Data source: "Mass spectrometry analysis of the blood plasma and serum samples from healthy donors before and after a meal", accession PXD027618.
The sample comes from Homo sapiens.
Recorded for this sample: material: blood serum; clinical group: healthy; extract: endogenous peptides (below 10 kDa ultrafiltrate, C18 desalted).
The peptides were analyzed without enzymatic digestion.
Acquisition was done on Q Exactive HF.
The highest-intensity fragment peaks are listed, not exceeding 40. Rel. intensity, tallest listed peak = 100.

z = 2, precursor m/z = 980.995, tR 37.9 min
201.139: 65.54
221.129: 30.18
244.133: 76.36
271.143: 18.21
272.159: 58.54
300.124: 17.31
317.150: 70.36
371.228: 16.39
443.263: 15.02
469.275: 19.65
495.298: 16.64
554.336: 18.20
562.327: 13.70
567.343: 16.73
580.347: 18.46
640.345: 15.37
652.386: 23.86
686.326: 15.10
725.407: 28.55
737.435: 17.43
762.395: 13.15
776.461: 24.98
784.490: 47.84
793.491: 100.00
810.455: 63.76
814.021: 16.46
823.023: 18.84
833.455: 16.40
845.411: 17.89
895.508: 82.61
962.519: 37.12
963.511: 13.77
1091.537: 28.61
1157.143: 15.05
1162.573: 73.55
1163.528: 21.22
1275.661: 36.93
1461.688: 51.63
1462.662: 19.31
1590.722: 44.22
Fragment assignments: y5 (562.327), y7 (762.395), y8 (833.455), y10 (1091.537), y11 (1162.573), y12 (1275.661), y16++ (845.411), b3 (272.159), b4 (371.228), b7 (686.326)
Plausible peptides:
  SALVEGEIAEEAAEKATSR: probable, 90%
Chemical formula: C81H137N23O33
Bonds covered: 8 of 18
Protein match: Caveolae-associated protein 2 (CAVIN2, O95810)
Residues: 344-362
Precursor neutral mass: 1959.975 Da
Order not fixed by the main ion series: S1-L3, E5-E7, A13-E14, K15-R19